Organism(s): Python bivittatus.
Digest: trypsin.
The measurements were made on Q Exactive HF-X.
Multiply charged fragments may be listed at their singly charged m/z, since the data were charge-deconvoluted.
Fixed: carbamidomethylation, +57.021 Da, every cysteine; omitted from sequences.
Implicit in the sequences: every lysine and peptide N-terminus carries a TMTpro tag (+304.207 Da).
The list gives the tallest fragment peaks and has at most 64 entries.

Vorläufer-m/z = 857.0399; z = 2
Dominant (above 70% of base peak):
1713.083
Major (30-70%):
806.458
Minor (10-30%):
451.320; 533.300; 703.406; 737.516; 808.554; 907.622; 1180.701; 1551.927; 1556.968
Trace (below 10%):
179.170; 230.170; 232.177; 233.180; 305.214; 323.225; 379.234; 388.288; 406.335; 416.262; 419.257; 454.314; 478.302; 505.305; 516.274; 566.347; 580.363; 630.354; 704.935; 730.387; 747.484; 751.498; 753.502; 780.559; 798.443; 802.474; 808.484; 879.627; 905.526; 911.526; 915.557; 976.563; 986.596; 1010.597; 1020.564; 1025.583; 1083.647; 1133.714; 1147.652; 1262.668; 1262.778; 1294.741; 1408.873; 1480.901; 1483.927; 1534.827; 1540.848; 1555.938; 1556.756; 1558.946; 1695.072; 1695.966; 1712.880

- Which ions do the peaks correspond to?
  tag ion at 305.21, y1 at 451.32, y2 at 580.36, b1 at 737.52, a2 at 780.56, y4 at 806.46, b2 at 808.55, a3 at 879.63, y5 at 905.53, b3 at 907.62, y6 at 976.56, b5 at 1133.71, parent at 1713.08

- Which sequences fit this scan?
  KAVPEEK
Estimated probability: 0.95

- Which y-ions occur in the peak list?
  y1, y2, y4, y5 and y6.

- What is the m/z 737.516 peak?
  m/z 737.516 is assigned as b1, that is, the first residue (K), charge 1+.